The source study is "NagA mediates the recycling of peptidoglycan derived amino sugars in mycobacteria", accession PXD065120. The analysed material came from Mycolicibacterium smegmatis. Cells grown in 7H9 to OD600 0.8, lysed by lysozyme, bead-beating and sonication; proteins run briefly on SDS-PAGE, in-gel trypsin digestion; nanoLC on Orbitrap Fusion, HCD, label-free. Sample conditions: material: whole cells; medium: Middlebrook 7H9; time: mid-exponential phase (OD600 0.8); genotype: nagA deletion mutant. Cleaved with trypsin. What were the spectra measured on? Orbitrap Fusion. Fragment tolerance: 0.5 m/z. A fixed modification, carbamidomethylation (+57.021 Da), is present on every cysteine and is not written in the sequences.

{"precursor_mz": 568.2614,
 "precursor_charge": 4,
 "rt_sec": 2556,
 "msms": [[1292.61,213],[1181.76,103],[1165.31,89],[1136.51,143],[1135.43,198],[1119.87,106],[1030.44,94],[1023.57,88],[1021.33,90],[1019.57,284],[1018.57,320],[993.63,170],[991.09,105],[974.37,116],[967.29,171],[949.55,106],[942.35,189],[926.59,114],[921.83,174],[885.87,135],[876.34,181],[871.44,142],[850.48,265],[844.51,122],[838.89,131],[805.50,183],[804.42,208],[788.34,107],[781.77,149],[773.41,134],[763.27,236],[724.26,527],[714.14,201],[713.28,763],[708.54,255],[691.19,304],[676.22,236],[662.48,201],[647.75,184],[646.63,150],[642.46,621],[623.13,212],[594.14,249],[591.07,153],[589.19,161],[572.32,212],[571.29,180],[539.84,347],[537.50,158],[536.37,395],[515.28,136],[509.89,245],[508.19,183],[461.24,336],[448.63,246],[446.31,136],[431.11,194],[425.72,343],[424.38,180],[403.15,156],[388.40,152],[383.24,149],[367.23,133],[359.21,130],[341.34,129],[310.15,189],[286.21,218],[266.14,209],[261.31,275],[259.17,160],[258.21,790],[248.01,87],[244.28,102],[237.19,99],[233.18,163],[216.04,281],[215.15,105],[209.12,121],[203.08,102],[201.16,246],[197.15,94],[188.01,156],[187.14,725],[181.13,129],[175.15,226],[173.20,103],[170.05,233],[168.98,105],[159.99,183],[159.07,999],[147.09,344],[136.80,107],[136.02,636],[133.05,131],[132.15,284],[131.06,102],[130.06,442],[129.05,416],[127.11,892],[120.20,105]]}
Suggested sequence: VWTNCYHQYPAHAAFGGYK - firm
Mods: only the fixed ones
Calculated mass: 2269.0163 Da
Intensity explained: 35%
Cleavages seen: 13 of 18
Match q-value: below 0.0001
Residues whose order the peaks leave open: V1-W2, T3-Y6, H7-Q8
Matched peaks: 120.20: imm F; 129.05: y1-H2O; 136.02: imm Y; 147.09: y1; 159.07: imm W; 258.21: a2; 286.21: b2; 310.15: y2; 359.21: a3; 367.23: y3; 424.38: y4; 425.72: y8^2; 461.24: y9^2; 509.89: y10^2; 571.29: y5; 642.46: y6; 713.28: y7; 714.14: y7 M+1; 724.26: y13^2; 850.48: y8 or b14^2; 1018.57: y10; 1181.76: y11